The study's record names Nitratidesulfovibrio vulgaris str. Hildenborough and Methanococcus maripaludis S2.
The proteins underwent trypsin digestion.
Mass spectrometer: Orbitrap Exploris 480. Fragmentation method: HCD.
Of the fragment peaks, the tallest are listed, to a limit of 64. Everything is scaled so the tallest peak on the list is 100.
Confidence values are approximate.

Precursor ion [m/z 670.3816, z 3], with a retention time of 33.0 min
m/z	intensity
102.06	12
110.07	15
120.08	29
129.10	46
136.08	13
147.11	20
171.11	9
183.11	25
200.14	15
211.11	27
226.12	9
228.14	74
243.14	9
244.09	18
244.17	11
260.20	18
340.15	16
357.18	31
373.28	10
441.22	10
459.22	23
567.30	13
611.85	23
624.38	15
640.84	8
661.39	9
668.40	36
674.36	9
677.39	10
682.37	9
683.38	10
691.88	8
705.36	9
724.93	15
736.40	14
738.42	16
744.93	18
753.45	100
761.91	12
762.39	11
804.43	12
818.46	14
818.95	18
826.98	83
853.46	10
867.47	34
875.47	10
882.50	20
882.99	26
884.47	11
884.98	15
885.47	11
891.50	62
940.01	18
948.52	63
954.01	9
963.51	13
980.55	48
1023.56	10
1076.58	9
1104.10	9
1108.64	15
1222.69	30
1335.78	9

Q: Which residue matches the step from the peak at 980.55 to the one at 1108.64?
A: The gap comes to 128.09. The residue that fits is lysine (K), residue mass 128.09.

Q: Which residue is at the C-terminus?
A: Lysine (K).

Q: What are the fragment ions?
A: y13²⁺ = 753.45, y14²⁺ = 826.98, b2 = 228.14, y16²⁺ = 948.52, y15²⁺ = 891.50, y8 = 980.55, y1-H2O = 129.10, y11²⁺ = 668.40, y7 = 867.47, b3 = 357.18, y10 = 1222.69, imm. F = 120.08, b2-NH3 = 211.11, y15-NH3²⁺ = 882.99, y10²⁺ = 611.85, y1 = 147.11, y15-H2O²⁺ = 882.50, y13-NH3²⁺ = 744.93, y16-NH3²⁺ = 940.01, y2 = 260.20, int(NE) = 244.09, b3-NH3 = 340.15, y6 = 738.42, y9 = 1108.64, imm. H = 110.07, a2 = 200.14, y12²⁺ = 724.93, y5 = 624.38, y14-NH3²⁺ = 818.46, imm. E = 102.06, b15²⁺ = 875.47, y3 = 373.28, y11 = 1335.78, int(NK) = 243.14, int(GL) = 171.11, b6 = 674.36

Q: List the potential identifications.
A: LNEFGLINKLENNHLIK
Probability: 99%

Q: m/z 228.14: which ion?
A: The peak at m/z 228.14 is b2: the first 2 residues (LN), charge 1+.

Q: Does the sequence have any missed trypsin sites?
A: Number missed: 1, directly after K9.